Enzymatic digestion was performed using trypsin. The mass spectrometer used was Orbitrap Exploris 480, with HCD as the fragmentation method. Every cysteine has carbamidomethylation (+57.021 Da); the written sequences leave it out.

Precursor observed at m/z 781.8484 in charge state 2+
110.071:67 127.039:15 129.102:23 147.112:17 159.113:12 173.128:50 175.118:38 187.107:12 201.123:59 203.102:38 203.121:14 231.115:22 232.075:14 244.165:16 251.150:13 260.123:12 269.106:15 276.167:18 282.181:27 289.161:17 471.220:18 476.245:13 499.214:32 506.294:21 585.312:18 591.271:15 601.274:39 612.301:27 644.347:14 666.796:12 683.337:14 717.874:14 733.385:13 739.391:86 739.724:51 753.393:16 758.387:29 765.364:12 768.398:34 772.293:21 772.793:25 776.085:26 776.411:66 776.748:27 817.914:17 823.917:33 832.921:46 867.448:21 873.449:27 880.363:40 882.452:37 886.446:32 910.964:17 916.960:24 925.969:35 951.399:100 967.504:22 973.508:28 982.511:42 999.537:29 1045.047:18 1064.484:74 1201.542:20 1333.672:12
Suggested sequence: VMMHLASSDDAETR - high, 99%
Modifications: none | Formula: C62H103N19O24S2 | Error: -2.7 ppm | Share of listed intensity explained: 31% | Bond coverage: 9 of 13 | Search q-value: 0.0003
Identified fragments:
110.071 67 H immonium
127.039 15 unknown
129.102 23 unknown
147.112 17 unknown
159.113 12 unknown
173.128 50 unknown
175.118 38 y1
187.107 12 unknown
201.123 59 unknown
203.102 38 unknown
203.121 14 a2
231.115 22 b2
232.075 14 unknown
244.165 16 unknown
251.150 13 unknown
260.123 12 unknown
269.106 15 unknown
276.167 18 y2
282.181 27 unknown
289.161 17 unknown
471.220 18 a4
476.245 13 y4
499.214 32 b4
506.294 21 unknown
585.312 18 unknown
591.271 15 y5
601.274 39 y11(2+)
612.301 27 b5
644.347 14 unknown
666.796 12 y12(2+)
683.337 14 b6
717.874 14 unknown
733.385 13 unknown
739.391 86 unknown
739.724 51 unknown
753.393 16 unknown
758.387 29 unknown
765.364 12 unknown
768.398 34 unknown
772.293 21 unknown
772.793 25 unknown
776.085 26 unknown
776.411 66 unknown
776.748 27 unknown
817.914 17 unknown
823.917 33 unknown
832.921 46 unknown
867.448 21 unknown
873.449 27 unknown
880.363 40 y8
882.452 37 unknown
886.446 32 unknown
910.964 17 unknown
916.960 24 unknown
925.969 35 unknown
951.399 100 y9
967.504 22 unknown
973.508 28 unknown
982.511 42 unknown
999.537 29 unknown
1045.047 18 unknown
1064.484 74 y10
1201.542 20 y11
1333.672 12 unknown